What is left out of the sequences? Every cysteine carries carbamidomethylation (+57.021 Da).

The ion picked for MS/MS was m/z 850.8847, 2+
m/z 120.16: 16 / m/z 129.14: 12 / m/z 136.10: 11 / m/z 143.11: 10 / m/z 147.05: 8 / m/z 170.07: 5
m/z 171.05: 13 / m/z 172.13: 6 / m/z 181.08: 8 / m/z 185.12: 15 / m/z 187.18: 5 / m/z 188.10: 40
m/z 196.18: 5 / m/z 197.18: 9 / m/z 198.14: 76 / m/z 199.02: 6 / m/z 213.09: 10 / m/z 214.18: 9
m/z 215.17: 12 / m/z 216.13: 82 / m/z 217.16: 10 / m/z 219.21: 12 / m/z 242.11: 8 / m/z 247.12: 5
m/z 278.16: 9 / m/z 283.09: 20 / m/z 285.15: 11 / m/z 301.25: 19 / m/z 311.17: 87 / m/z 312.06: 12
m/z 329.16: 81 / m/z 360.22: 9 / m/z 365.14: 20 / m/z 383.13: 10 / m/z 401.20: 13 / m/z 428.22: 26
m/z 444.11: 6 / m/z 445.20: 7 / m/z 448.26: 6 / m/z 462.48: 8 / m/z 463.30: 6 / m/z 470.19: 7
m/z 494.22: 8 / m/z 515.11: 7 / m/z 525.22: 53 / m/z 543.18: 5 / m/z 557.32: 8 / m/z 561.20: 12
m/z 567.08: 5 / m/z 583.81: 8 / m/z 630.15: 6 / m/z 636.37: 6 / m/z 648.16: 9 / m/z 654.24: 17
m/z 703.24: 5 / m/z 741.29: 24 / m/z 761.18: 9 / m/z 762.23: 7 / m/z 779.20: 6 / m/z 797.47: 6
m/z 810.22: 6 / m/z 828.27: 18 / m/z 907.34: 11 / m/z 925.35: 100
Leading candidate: NTIVFSNPSSECSMK 0.99
Chemical formula: C70H113N19O26S2 | Calculated mass: 1699.7546 Da | Intensity explained: 66% | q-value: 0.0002 | Residues whose order the peaks leave open: N1-T2, F5-N7
Peak assignments: 120.16 imm. F; 129.14 y1-18; 147.05 y1; 188.10 a2; 198.14 b2-18; 216.13 b2; 278.16 y2; 301.25 a3; 311.17 b3-18; 329.16 b3; 365.14 y3; 428.22 b4; 525.22 y4; 557.32 b5-18; 636.37 y5-18; 654.24 y5; 741.29 y6; 810.22 y7-18; 828.27 y7; 907.34 y8-18; 925.35 y8

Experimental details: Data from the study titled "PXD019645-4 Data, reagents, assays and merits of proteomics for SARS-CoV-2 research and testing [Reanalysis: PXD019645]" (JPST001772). Spectral libraries for DIA and PRM assays of viral proteins were also generated. The digesting enzyme was trypsin. Source instrument: Orbitrap Fusion Lumos. Fragment tolerance: 0.5 m/z.